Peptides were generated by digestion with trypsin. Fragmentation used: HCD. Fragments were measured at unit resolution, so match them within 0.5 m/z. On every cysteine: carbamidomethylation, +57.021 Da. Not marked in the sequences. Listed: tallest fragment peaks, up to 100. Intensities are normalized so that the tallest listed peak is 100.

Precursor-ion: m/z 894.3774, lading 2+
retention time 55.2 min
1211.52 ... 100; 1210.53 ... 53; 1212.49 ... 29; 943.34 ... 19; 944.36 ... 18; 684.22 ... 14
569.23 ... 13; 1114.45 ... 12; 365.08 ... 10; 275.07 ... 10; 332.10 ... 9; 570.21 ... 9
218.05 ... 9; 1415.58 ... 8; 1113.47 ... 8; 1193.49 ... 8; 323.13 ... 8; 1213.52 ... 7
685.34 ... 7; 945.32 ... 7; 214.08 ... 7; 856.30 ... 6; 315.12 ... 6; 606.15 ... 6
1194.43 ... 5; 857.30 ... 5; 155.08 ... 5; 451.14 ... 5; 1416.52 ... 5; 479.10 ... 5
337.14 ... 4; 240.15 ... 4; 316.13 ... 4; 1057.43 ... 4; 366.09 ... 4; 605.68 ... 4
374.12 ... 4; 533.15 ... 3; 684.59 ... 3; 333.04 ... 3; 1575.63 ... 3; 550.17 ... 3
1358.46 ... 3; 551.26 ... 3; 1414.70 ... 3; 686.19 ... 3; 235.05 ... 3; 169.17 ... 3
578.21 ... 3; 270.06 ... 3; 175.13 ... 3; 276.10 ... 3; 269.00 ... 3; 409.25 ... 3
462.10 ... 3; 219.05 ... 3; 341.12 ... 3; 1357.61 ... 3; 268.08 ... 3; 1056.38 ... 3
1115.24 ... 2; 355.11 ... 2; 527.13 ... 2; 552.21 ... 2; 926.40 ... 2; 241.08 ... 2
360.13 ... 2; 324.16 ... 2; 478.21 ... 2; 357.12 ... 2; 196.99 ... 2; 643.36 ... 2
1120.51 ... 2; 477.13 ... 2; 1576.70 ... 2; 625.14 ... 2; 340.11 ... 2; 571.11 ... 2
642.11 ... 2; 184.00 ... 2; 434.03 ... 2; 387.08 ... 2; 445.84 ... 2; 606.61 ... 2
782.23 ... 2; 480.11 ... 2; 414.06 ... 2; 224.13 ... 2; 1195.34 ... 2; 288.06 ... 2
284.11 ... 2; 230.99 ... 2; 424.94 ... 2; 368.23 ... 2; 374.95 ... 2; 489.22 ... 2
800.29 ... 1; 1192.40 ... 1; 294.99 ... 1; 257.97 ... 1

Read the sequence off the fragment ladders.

The precursor ion at m/z 894.3774 carries charge 2+, so its neutral mass is 1786.740 Da.

Stepping through the y ions from the C-terminus, beginning from water plus a proton (19.018):
y1 175.13: +156.11 = R
y3 409.25: +234.12 = a gap that may be A + Y, or F + S, or H + P, or M(+15.99) + S (this step gives no order)
y4 569.23: +159.98 = C(+57.02)
y5 684.22: +114.99 = D
y7 856.30: +172.08 = a gap that may be A + T, or D + G (this step gives no order)
y8 943.34: +87.04 = S
y9 1056.38: +113.04 = L/I
y10 1113.47: +57.09 = G
y11 1210.53: +97.06 = P
y12 1357.61: +147.08 = F
y13 1414.70: +57.09 = G
Taking the last y ion from MH+ leaves 373.05 = a gap, not read here

b ions read from the N-terminal end; the starting point is a proton (1.007):
b2 214.08: +213.07 = a gap that may be G + R, or N + V (this step gives no order)
b3 374.12: +160.04 = C(+57.02)
b5 578.21: +204.09 = a gap that may be F + G, or G + M(+15.99) (this step gives no order)

Partial sequence: {213.07}CGFPGLS{172.08}DC{234.12}R. Read L as L or I.

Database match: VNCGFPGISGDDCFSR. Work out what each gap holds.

The gap of 213.07 is VN, calculated 213.111.
The gap of 172.08 is GD, calculated 172.048.
The gap of 234.12 is FS, calculated 234.100.
Whole peptide: calculated 1786.740 Da, measured 1786.740.

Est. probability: 0.99
Assigned peaks: 175.13 (y1+); 196.99 (b2-NH3+); 214.08 (b2+); 357.12 (b3-NH3+); 374.12 (b3+); 409.25 (y3+); 550.17 (a5+); 569.23 (y4+); 578.21 (b5+); 684.22 (y5+); 856.30 (y7+); 926.40 (y8-NH3+); 943.34 (y8+); 1056.38 (y9+); 1113.47 (y10+); 1193.49 (y11-NH3+); 1194.43 (y11-NH3+ isotope); 1210.53 (y11+); 1357.61 (y12+); 1414.70 (y13+)